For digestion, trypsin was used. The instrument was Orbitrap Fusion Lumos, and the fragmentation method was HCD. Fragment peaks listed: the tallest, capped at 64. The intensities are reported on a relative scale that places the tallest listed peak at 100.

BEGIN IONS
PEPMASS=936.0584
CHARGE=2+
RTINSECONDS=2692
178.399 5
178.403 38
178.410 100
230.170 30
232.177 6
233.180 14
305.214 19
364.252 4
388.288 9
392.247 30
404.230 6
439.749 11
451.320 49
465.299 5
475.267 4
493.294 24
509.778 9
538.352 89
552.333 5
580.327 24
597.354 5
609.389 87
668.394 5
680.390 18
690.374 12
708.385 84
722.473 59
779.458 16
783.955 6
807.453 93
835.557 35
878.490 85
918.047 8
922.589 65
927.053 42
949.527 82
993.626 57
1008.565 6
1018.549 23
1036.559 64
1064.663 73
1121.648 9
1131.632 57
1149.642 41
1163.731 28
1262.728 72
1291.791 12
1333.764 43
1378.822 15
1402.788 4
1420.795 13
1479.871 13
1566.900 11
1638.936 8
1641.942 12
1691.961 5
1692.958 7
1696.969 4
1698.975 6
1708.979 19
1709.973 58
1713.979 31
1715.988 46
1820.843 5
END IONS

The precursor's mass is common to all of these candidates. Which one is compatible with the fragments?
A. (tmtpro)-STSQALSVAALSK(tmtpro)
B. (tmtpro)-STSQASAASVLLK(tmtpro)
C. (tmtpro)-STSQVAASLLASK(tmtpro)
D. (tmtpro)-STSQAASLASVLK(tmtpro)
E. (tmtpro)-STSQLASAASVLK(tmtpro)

C
b and y ions that find a matching peak: 14 for A, 10 for B, 24 for C, 10 for D and 10 for E.

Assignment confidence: 0.99
Peak annotations: 451.320 y1, 538.352 y2, 609.389 y3, 722.473 y4, 835.557 y5, 922.589 y6, 993.626 y7, 1064.663 y8, 1163.731 y9, 1291.791 y10, 1378.822 y11, 1479.871 y12, 392.247 b1, 493.294 b2, 580.327 b3, 708.385 b4, 807.453 b5, 878.490 b6, 949.527 b7, 1036.559 b8, 1149.642 b9, 1262.728 b10, 1333.764 b11, 1420.795 b12, 690.374 b4-H2O, 1018.549 b8-H2O, 1131.632 b9-H2O, 1402.788 b12-H2O, 364.252 a1, 465.299 a2, 552.333 a3, 680.390 a4, 779.458 a5, 1008.565 a8, 1121.648 a9, 927.053 prec-H2O 2+, 305.214 tag ion